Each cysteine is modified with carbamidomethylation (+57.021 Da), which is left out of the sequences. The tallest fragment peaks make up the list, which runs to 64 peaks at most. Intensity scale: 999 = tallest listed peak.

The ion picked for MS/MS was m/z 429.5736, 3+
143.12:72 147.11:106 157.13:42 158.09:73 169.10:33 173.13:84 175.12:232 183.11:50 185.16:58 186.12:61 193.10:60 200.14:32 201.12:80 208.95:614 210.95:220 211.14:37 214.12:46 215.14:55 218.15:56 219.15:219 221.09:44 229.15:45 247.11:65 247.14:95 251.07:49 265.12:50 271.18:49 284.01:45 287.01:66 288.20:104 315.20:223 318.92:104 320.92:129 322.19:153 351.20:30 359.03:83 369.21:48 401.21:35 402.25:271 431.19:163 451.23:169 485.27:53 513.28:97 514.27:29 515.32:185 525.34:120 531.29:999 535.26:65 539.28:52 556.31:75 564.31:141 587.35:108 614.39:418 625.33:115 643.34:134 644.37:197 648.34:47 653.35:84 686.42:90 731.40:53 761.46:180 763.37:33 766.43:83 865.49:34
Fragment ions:
175.12 → y1 +R
288.20 → y2 +L
402.25 → y3 +N
531.29 → y4 +E
644.37 → y5 +I
731.40 → y6 +S
485.27 → b4
556.31 → b5 +A
643.34 → b6 +S
158.09 → y1-NH3
271.18 → y2-NH3
513.28 → y4-H2O
539.28 → b5-NH3
625.33 → b6-H2O
What it could be:
- NKLEASIENLR - confident
PTMs: none
Molecular formula: C54H95N17O19
Monoisotopic mass: 1285.6990 Da
Error: -0.0 ppm
Matched intensity: 33%
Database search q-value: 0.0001
Protein's organism: Homo sapiens
Observed mass: 1285.699 Da

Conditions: Sampled organism(s): Homo sapiens. Sample conditions: material: kidney allograft glomeruli (laser-microdissected, FFPE). The proteins had been digested by trypsin. MS used: Q Exactive.